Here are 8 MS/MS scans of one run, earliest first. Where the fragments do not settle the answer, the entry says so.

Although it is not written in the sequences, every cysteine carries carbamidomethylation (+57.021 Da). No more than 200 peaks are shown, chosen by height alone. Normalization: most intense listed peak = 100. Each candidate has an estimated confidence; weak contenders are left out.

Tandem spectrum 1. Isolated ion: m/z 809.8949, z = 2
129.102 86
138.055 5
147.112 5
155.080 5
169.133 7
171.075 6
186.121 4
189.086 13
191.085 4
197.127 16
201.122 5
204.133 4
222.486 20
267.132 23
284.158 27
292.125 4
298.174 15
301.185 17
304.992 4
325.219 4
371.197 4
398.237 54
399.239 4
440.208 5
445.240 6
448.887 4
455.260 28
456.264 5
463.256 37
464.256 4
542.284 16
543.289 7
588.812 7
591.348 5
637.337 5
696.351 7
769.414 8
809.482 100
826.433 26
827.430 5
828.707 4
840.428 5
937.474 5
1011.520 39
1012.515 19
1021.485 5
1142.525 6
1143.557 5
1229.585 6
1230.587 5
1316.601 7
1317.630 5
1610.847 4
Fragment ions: 129.102 y1-H2O; 147.112 y1; 155.080 internal-GP; 171.075 b2-H2O; 186.121 y2-H2O; 189.086 b2; 201.122 internal-LS; 204.133 y2; 284.158 b3-H2O; 301.185 y3; 371.197 b4-H2O; 398.237 y4; 399.239 y4 iso1; 455.260 y5; 456.264 y5 iso1; 542.284 y6; 543.289 y6 iso1; 769.414 y9; 826.433 y10; 827.430 y10 iso1; 937.474 y11-NH3; 1011.520 y12; 1012.515 y12 iso1; 1229.585 y14; 1230.587 y14 iso1; 1316.601 y15
Likeliest peptide: STLSSMGQGGGLSGPPGK via the M+1 peak
Reliability: 99%
Intensity explained: 56%
Order not shown by the fragments: S1-T2, S5-M6, G7-Q8, G10-L12

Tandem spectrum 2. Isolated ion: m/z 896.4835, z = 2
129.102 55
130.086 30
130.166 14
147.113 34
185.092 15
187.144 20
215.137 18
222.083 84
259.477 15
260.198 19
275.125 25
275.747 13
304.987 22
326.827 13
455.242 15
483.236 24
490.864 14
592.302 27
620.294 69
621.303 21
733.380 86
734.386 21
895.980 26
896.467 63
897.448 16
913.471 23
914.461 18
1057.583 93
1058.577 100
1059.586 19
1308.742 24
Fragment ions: 129.102 y1-H2O; 130.086 y1-NH3; 147.113 y1; 187.144 a2; 215.137 b2; 260.198 y2; 275.125 internal-HH; 455.242 a4; 483.236 b4; 592.302 a5; 620.294 b5; 621.303 b5 iso1; 733.380 b6; 734.386 b6 iso1; 1057.583 y9; 1058.577 y9 iso1; 1059.586 y9 iso2
Likeliest peptide: TLMHHIPEQTTQLLK via the M+2 peak
Reliability: 90%
Intensity explained: 65%
Protein match: Vacuolar protein sorting-associated protein 11 homolog (Vps11, Q91W86)
Organism: Mus musculus
Order not shown by the fragments: T1-L2, M3-H4, P7-L13

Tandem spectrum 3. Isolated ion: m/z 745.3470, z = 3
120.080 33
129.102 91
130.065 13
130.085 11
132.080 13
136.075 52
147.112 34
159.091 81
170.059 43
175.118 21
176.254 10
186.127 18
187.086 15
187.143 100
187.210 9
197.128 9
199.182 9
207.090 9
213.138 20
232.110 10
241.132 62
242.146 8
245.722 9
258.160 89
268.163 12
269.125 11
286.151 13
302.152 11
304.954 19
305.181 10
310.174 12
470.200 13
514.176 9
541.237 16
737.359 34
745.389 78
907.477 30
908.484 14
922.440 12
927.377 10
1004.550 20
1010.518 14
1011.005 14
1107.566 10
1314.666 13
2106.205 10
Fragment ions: 129.102 y1-H2O; 130.085 y1-NH3; 136.075 imm Y; 147.112 y1; 159.091 imm W; 258.160 a2; 268.163 internal-PVA; 286.151 b2; 310.174 y2; 470.200 y3; 541.237 y4; 737.359 y6; 922.440 y8; 1314.666 y12
Likeliest peptide: WVCVDCVHGVVGQPVACYK via the M+1 peak
Reliability: 90%
Intensity explained: 42%
Protein match: DNA repair protein complementing XP-C cells homolog (Xpc, P51612)
Organism: Mus musculus
Order not shown by the fragments: W1-V2, C3-V7, H8-V11, G12-Q13, P14-V15

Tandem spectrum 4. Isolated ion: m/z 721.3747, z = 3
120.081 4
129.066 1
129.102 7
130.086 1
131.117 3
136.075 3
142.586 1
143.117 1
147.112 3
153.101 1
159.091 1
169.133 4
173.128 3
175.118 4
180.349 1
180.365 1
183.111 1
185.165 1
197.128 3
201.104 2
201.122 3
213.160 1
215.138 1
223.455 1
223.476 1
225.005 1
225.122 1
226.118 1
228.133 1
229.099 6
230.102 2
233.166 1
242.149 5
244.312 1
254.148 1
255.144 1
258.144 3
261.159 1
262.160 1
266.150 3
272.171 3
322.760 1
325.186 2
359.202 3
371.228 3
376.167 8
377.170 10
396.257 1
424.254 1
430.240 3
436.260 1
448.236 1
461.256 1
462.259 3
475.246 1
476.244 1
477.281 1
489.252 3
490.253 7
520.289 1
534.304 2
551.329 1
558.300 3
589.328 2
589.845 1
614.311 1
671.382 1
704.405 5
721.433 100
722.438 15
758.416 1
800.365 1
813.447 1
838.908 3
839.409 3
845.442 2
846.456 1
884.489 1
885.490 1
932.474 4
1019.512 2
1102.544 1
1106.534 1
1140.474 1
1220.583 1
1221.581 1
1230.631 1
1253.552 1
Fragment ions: 175.118 y1; 225.122 b2-NH3; 242.149 b2; 255.144 y2-NH3; 258.144 internal-GSL; 272.171 y2; 359.202 y3; 430.240 y4; 558.300 y5; 614.311 b6; 671.382 y6; 758.416 y7; 845.442 y8; 932.474 y9; 1019.512 y10; 1106.534 y11; 1220.583 y12; 1221.581 y12 iso1
Likeliest peptide: LQLDGSLTLNSSSSSLQASPR via the M+1 peak
Reliability: 99%
Intensity explained: 14%
Protein match: Enhancer of mRNA-decapping protein 4 (Edc4, Q3UJB9)
Organism: Mus musculus
Order not shown by the fragments: L1-Q2, L3-S6, L7-L9

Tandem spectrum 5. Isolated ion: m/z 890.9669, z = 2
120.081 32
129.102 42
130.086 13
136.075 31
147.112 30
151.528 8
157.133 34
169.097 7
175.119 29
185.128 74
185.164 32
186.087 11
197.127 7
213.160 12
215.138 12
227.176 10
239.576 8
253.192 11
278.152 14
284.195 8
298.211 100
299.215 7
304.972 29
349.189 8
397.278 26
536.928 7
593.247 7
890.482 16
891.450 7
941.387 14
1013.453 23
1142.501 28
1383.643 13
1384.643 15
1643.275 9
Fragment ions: 120.081 imm F; 129.102 y1-H2O; 130.086 y1-NH3; 147.112 y1; 157.133 a2; 185.128 b2; 185.164 internal-LV-CO; 213.160 internal-LV; 227.176 internal-LL; 278.152 y2; 298.211 b3; 299.215 b3 iso1; 349.189 y3; 397.278 b4; 1142.501 y10; 1383.643 y12; 1384.643 y12 iso1
Likeliest peptide: ALLVLQESSNQTFAMK via the M+1 peak
Reliability: 99%
Intensity explained: 67%
Protein match: Serine/threonine-protein kinase Nek3 (Nek3, Q9R0A5)
Organism: Mus musculus
Order not shown by the fragments: A1-L2, L5-Q6, E7-F13

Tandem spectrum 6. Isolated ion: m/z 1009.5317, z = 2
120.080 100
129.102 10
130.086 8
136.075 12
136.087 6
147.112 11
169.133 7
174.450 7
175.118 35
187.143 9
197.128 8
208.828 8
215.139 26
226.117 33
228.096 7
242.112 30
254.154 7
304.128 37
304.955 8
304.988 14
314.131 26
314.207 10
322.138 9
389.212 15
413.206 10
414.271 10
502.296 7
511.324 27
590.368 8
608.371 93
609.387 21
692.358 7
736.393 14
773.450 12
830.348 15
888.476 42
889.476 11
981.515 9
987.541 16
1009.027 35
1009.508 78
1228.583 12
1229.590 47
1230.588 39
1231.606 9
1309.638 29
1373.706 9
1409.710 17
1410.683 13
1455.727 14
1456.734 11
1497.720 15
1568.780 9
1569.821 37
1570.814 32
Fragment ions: 120.080 imm F; 129.102 y1-H2O; 130.086 y1-NH3; 147.112 y1; 304.128 internal-FSS-H2O; 314.131 b3; 322.138 internal-FSS; 413.206 b4; 414.271 y4; 511.324 y5; 608.371 y6; 1409.710 b13
Likeliest peptide: TPDVFSSSPLHLQPPPLGK via the M+1 peak
Reliability: 65%
Also possible: TPDVFSSSPLHLQ(deam)PPPLGK (prob. 10%)
Deamidation and a 13C precursor both add about 1 Da.

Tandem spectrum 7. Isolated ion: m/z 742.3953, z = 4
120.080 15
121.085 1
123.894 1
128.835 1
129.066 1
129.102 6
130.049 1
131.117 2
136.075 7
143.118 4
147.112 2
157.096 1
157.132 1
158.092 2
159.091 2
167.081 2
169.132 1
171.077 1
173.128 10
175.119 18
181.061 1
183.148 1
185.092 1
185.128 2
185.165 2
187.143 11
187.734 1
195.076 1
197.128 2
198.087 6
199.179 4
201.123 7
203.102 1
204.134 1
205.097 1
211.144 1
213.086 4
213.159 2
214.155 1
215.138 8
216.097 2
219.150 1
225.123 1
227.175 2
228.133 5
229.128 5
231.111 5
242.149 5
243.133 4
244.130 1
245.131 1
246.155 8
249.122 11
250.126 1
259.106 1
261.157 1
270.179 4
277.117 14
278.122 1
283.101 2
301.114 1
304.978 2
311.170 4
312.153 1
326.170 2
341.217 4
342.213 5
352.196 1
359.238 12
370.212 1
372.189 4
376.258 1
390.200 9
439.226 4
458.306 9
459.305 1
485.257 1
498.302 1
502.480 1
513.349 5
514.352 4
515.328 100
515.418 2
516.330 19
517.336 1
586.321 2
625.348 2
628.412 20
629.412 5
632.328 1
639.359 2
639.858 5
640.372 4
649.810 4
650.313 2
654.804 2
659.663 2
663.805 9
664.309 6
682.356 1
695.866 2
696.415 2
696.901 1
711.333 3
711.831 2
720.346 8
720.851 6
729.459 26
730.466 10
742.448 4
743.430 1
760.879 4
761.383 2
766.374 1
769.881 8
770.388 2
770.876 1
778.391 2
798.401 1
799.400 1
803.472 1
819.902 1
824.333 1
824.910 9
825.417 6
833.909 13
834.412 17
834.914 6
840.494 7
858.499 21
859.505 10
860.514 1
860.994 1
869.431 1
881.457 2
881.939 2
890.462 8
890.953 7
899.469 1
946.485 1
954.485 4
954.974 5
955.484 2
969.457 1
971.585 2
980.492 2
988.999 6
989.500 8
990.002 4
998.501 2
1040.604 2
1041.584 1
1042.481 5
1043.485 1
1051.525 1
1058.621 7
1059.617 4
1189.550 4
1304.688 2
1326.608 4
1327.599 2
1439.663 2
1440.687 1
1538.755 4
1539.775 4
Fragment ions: 120.080 imm F; 121.085 imm F iso1; 129.102 internal-GV-CO; 157.096 internal-GV; 157.132 internal-LA-CO; 158.092 y1-NH3; 173.128 internal-SL-CO; 175.119 y1; 185.128 internal-LA; 185.165 internal-LV-CO; 187.143 internal-LT-CO; 197.128 internal-LT-H2O; 198.087 internal-QS-H2O; 199.179 internal-LL-CO; 201.123 internal-SL; 213.159 internal-LV; 214.155 internal-QI-CO; 215.138 internal-LT; 216.097 internal-QS; 225.123 internal-LE-H2O; 227.175 internal-LL; 228.133 internal-VQ; 229.128 y2-NH3; 242.149 internal-QI; 243.133 internal-LE; 246.155 y2; 249.122 a2; 250.126 a2 iso1; 259.106 b2-H2O; 261.157 internal-FL; 270.179 internal-LGV; 277.117 b2; 278.122 b2 iso1; 341.217 internal-LVQ; 342.213 y3-NH3; 359.238 y3; 372.189 b3-H2O; 390.200 b3; 458.306 y4; 459.305 y4 iso1; 498.302 y5-NH3; 515.328 y5; 516.330 y5 iso1; 517.336 y5 iso2; 586.321 b5-H2O; 628.412 y6; 629.412 y6 iso1; 654.804 b11-H2O 2+; 663.805 b11 2+; 664.309 b11 2+ iso1; 720.346 b12 2+; 720.851 b12 2+ iso1; 729.459 y7; 730.466 y7 iso1; 760.879 b13-H2O 2+; 761.383 b13-H2O 2+ iso1; 769.881 b13 2+; 770.388 b13 2+ iso1; 824.910 b14-H2O 2+; 825.417 b14-H2O 2+ iso1; 833.909 b14 2+; 834.412 b14 2+ iso1; 834.914 b14 2+ iso2; 840.494 y8-H2O; 858.499 y8; 859.505 y8 iso1; 860.514 y8 iso2; 881.457 b15-H2O 2+; 881.939 b15-NH3 2+; 890.462 b15 2+; 954.485 b16 2+; 971.585 y9; 988.999 b17-H2O 2+; 989.500 b17-H2O 2+ iso1; 990.002 b17-H2O 2+ iso2; 1040.604 y10-H2O; 1041.584 y10-NH3; 1042.481 b9; 1043.485 b9 iso1; 1058.621 y10; 1059.617 y10 iso1; 1189.550 b10; 1326.608 b11; 1538.755 b13
Likeliest peptide: EFLLTGHEDFHLVQIQSLETLGVLAR via the M+1 peak
Reliability: 98%
Intensity explained: 78%
Protein match: Importin-4 (Ipo4, Q8VI75)
Organism: Mus musculus
Order not shown by the fragments: E1-F2, L4-D9

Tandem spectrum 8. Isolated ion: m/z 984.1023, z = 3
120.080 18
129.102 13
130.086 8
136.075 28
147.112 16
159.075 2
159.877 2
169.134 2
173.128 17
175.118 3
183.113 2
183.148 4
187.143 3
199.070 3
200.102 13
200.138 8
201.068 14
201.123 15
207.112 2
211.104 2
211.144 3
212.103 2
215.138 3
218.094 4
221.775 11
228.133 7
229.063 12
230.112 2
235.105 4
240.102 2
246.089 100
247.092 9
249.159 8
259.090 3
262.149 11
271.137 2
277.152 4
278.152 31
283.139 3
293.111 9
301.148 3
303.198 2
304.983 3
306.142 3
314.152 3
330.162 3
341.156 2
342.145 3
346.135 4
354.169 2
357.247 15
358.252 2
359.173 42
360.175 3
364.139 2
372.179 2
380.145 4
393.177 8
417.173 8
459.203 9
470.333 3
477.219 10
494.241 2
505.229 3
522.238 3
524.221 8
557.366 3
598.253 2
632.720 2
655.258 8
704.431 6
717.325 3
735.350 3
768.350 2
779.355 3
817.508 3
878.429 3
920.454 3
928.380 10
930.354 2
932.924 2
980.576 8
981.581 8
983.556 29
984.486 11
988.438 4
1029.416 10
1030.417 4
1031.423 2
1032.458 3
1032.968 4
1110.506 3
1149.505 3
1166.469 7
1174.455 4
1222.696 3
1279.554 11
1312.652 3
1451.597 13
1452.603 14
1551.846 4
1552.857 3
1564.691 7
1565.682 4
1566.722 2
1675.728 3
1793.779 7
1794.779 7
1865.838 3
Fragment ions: 120.080 imm F; 129.102 y1-H2O; 130.086 y1-NH3; 136.075 imm Y; 147.112 y1; 200.102 internal-AQ; 200.138 internal-NL-CO; 207.112 internal-SF-CO; 212.103 internal-TQ-H2O; 218.094 a2; 228.133 internal-NL; 229.063 b2-NH3; 230.112 internal-TQ; 235.105 internal-SF; 246.089 b2; 247.092 b2 iso1; 249.159 internal-LY-CO; 271.137 internal-AQA; 277.152 internal-LY; 278.152 y2; 283.139 internal-QAT-H2O; 293.111 internal-YE; 301.148 internal-QAT; 306.142 internal-SFA; 341.156 b3-H2O; 342.145 b3-NH3; 359.173 b3; 360.175 b3 iso1; 380.145 internal-YES; 393.177 y3; 494.241 a4; 522.238 b4; 524.221 y4; 655.258 y5; 768.350 y6; 928.380 y7; 932.924 y16 2+; 988.438 y17-NH3 2+; 1029.416 y8; 1030.417 y8 iso1; 1031.423 y8 iso2; 1032.458 y18 2+; 1032.968 y18 2+ iso1; 1149.505 y20 2+; 1166.469 y9; 1279.554 y10; 1451.597 y12; 1452.603 y12 iso1; 1564.691 y13; 1565.682 y13 iso1; 1675.728 y14-NH3; 1793.779 y15; 1794.779 y15 iso1
Likeliest peptide: MNLYESFAQATQLGDLHTCLMMDMK via the M+2 peak
Reliability: 99%
Intensity explained: 64%
Protein match: Integrator complex subunit 3 (Ints3, Q7TPD0)
Organism: Mus musculus
Order not shown by the fragments: M1-N2, S6-F7, A8-Q9, T11-Q12, G14-D15

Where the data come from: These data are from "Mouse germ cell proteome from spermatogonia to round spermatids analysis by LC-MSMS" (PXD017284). Sample organism: Mus musculus. Experimental condition: material: male germ cells; fraction: fraction 4. Enzymatic digestion was performed using trypsin. Spectra were recorded on Q Exactive HF using HCD fragmentation.